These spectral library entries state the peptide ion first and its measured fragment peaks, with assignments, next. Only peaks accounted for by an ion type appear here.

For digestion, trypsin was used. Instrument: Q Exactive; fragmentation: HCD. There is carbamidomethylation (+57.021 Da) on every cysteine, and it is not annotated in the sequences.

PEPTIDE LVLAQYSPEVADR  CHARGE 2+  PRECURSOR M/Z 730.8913
101.071 17 (Q immonium)
102.055 8 (E immonium)
136.076 22 (Y immonium)
143.118 7 (internal VA-CO)
157.134 15 (internal LA-CO)
171.113 4 (internal VA)
175.119 44 (y1)
185.129 18 (internal LA)
185.165 76 (a2)
200.103 15 (internal AQ)
213.160 100 (b2)
227.103 3 (internal PE)
264.133 2 (internal QY-CO)
284.197 6 (internal VLA)
292.129 3 (internal QY)
313.187 22 (internal LAQ)
314.134 4 (internal SPE)
326.244 27 (b3)
343.677 7 (y6^2+)
361.182 8 (y3)
369.286 6 (a4)
397.280 8 (b4)
412.256 5 (internal VLAQ)
460.251 11 (y4)
523.749 14 (y9-H2O^2+)
686.347 39 (y6)
773.379 50 (y7)
936.442 76 (y8)
1047.478 12 (y9-NH3)
1064.501 33 (y9)
1135.538 49 (y10)
1248.622 24 (y11)
Certainty: 99%

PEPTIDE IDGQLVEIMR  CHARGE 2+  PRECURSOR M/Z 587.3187
84.045 5 (E-H2O immonium)
86.097 100 (L/I immonium)
101.071 8 (Q immonium)
102.055 3 (E immonium)
158.092 2 (y1-NH3)
173.055 3 (internal DG)
175.119 13 (y1)
185.165 3 (internal LV-CO)
186.087 9 (internal GQ)
201.123 18 (a2)
213.160 2 (internal LV)
215.138 4 (internal EI-CO)
229.118 20 (b2)
243.134 4 (internal EI)
286.139 4 (b3)
289.132 3 (y2-NH3)
299.170 4 (internal GQL)
301.114 10 (internal DGQ)
306.159 5 (y2)
342.202 3 (internal LVE)
396.187 3 (b4-H2O)
402.214 2 (y3-NH3)
414.198 6 (b4)
419.243 10 (y3)
435.747 2 (y7-H2O^2+)
527.281 2 (b5)
548.285 17 (y4)
647.353 27 (y5)
760.437 24 (y6)
888.499 3 (y7)
928.491 3 (y8-NH3)
945.518 20 (y8)
1043.524 3 (y9-NH3)
1060.543 19 (y9)
Certainty: 99%

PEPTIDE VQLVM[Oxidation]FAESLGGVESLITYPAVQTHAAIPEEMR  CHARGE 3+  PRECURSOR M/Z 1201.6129
247.110 10 (internal VM[Oxidation])
295.111 11 (internal M[Oxidation]F)
306.159 16 (y2)
341.218 52 (b3)
360.194 13 (internal LVM[Oxidation])
366.147 8 (internal M[Oxidation]FA)
394.179 8 (internal VM[Oxidation]F)
396.224 7 (internal PAVQ)
412.290 6 (a4)
435.201 6 (y3)
440.286 10 (b4)
488.252 8 (internal QLVM[Oxidation])
495.190 7 (internal M[Oxidation]FAE)
497.271 6 (internal PAVQT)
523.324 6 (b5-CH4SO)
587.324 8 (b5)
661.296 90 (y5)
774.380 13 (y6)
775.391 22 (y14^2+)
775.893 26 (y14^2+ iso1)
845.417 19 (y7)
856.922 6 (y15^2+)
857.430 12 (y15^2+ iso1)
907.450 7 (y16^2+)
907.949 9 (y16^2+ iso1)
916.454 19 (y8)
934.468 5 (b8)
1053.511 16 (y9)
1154.565 14 (y10)
1282.617 18 (y11)
1283.623 18 (y11 iso1)
1335.686 9 (b25-NH3^2+)
1381.686 9 (y12)
1452.725 6 (y13)
1549.778 86 (y14)
1550.781 100 (y14 iso1)
1712.839 17 (y15)
1713.845 22 (y15 iso1)
1813.890 26 (y16)
1814.892 42 (y16 iso1)
1926.980 14 (y17)
1927.979 18 (y17 iso1)
Certainty: 99%